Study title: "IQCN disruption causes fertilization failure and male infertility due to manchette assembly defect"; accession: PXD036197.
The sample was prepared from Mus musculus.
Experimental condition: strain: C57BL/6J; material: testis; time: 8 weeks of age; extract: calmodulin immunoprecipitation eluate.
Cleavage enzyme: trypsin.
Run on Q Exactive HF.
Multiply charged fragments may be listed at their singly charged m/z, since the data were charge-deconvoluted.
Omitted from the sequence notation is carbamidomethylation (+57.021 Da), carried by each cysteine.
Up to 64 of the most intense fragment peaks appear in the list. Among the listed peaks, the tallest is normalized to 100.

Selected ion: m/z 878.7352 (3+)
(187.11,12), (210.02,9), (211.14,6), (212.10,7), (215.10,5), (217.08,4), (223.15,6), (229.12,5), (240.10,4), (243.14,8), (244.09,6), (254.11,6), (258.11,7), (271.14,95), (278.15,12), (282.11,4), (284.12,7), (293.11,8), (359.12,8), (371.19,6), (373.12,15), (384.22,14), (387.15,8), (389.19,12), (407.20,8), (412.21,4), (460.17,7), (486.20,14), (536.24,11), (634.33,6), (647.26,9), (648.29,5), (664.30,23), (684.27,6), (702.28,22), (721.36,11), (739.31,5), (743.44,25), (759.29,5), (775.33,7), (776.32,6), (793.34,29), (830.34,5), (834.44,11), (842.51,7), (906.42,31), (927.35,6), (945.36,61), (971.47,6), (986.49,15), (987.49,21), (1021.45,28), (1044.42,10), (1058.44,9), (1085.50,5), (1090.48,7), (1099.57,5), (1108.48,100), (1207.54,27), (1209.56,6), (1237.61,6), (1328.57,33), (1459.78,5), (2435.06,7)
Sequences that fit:
1. NGVLPDCLTDGADVVSDLEQEEMK - 99%
Monoisotopic mass: 2633.1837 Da
Error: +0.0 ppm
Bonds covered: 13 of 23
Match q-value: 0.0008
Matched peaks: 1108.48 -> y9; 271.14 -> b3; 1328.57 -> b13; 906.42 -> y7; 793.34 -> y6; 1021.45 -> y8; 1207.54 -> y10; 664.30 -> y5; 702.28 -> int PDCLTD; 373.12 -> int PDC; 486.20 -> int LPDC; 384.22 -> b4; 389.19 -> y3-H2O; 187.11 -> int VS; 278.15 -> y2; 536.24 -> y4; 647.26 -> y5-NH3; 387.15 -> int EQE; 407.20 -> y3; 243.14 -> a3; 359.12 -> int DGAD; 258.11 -> int EQ; 775.33 -> y6-H2O; 1090.48 -> y9-H2O; 211.14 -> int LP; 776.32 -> y6-NH3; 254.11 -> b3-NH3; 371.19 -> int LEQ; 244.09 -> int DGA; 215.10 -> int DV; 739.31 -> b7-NH3; 229.12 -> int DL; 1085.50 -> b10; 240.10 -> int EQ-H2O; 217.08 -> int TD